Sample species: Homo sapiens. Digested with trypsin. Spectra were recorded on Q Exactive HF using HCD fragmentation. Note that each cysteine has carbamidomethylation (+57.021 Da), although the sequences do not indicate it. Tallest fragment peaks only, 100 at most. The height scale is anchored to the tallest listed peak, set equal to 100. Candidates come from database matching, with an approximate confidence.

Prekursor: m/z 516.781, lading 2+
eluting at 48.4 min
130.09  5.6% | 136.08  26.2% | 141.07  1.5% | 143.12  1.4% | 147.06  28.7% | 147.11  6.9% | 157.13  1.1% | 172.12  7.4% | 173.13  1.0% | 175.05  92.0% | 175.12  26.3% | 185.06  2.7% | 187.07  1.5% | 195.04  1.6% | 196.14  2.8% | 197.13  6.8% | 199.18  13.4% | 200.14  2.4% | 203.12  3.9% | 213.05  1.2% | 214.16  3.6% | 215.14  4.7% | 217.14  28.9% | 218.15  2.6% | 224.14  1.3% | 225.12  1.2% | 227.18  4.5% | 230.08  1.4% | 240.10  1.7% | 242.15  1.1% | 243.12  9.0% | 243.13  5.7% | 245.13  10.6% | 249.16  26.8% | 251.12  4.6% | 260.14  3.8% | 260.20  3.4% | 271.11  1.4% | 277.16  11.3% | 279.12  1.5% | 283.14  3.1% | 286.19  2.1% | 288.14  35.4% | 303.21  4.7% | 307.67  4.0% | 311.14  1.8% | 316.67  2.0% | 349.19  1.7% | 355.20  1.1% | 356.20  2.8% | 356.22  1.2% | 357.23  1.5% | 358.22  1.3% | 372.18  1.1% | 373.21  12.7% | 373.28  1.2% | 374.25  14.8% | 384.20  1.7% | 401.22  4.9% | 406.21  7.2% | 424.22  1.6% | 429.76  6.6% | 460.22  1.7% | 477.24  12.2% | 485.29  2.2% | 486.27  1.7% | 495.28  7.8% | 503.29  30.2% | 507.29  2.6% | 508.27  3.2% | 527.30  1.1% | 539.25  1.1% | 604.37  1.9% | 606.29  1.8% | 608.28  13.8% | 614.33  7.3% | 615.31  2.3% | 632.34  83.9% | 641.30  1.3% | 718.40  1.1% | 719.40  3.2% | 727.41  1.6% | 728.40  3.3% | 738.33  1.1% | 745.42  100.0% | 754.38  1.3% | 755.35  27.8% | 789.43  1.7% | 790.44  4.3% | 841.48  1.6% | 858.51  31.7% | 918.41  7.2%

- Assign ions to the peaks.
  [(175.12, "y1 +R"), (303.21, "y2 +K"), (374.25, "y3 +A"), (503.29, "y4 +E"), (632.34, "y5 +E"), (316.67, "y5++"), (745.42, "y6 +I"), (373.21, "y6++"), (858.51, "y7 +I"), (429.76, "y7++"), (175.05, "b1 +(carb)-M"), (288.14, "b2 +I"), (401.22, "b3 +I"), (286.19, "y2-NH3"), (357.23, "y3-NH3"), (485.29, "y4-H2O"), (486.27, "y4-NH3"), (614.33, "y5-H2O"), (615.31, "y5-NH3"), (307.67, "y5-H2O++"), (727.41, "y6-H2O"), (728.40, "y6-NH3"), (841.48, "y7-NH3"), (641.30, "b5-H2O"), (147.06, "a1"), (260.14, "a2"), (508.27, "precursor-NH3++"), (199.18, "int II-CO"), (200.14, "int AK"), (215.14, "int IE-CO"), (225.12, "int IE-H2O"), (227.18, "int II"), (243.13, "int IE"), (356.22, "int IIE"), (372.18, "int IEE")]

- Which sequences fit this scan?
  (carb)-MIIEEAKR
Conf.: 90%

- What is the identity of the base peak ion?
  The ion y6 accounts for m/z 745.42: the last 6 residues (IEEAKR), charge 1+.

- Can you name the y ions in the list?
  y1, y2, y3, y4, y5, y6 and y7.

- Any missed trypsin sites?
  It contains 1, located after K7.

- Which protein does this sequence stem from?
  T-complex protein 1 subunit epsilon (CCT5, P48643), residues 393 to 400 (shared; other genes: 1).